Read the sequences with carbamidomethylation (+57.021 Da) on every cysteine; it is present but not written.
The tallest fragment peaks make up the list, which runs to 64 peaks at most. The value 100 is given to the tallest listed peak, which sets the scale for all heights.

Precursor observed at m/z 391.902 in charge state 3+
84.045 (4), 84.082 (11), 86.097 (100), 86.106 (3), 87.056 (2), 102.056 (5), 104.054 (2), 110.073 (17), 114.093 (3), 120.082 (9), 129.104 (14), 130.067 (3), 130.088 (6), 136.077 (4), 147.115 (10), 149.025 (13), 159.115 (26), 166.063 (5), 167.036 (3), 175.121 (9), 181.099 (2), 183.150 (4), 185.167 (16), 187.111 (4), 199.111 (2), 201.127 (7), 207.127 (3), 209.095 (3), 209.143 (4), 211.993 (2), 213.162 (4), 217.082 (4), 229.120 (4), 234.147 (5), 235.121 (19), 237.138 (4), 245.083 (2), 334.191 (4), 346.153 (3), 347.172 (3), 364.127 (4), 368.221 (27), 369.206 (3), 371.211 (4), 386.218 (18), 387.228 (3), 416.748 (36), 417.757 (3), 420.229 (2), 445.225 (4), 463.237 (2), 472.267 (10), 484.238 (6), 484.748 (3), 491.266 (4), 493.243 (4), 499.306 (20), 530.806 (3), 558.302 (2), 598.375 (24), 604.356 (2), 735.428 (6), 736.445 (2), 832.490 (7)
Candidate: IVEPHVIPNR [99%]
Modifications: none
Matched intensity: 65%
Bond coverage: 8 of 9
Source protein: RNA helicase aquarius (AQR, O60306)
Protein positions: 778-787
Organism: Homo sapiens
Measured neutral mass: 1172.684 Da
Residues the ladder does not order: P8-N9
Peak annotations: 84.045 [imm. E-H2O] | 86.097 [imm. L/I] | 87.056 [imm. N] | 102.056 [imm. E] | 110.073 [imm. H] | 175.121 [y1] | 185.167 [a2] | 201.127 [VE-CO internal] | 207.127 [PH-CO internal] | 209.143 [HV-CO internal] | 213.162 [b2] | 229.120 [VE internal] | 235.121 [PH internal] | 237.138 [HV internal] | 334.191 [PHV internal] | 368.221 [y6++] | 386.218 [y3] | 416.748 [y7++] | 463.237 [VEPH internal] | 472.267 [y8-H2O++] | 499.306 [y4] | 530.806 [y9++] | 558.302 [b5-H2O] | 598.375 [y5] | 735.428 [y6] | 832.490 [y7]

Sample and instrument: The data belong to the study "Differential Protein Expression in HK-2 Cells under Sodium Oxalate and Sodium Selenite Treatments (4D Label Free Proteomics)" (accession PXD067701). The analysed material came from Homo sapiens. Recorded for this sample: strain: HK-2; material: cells. The digest was prepared with trypsin. Setup: Q Exactive, HCD.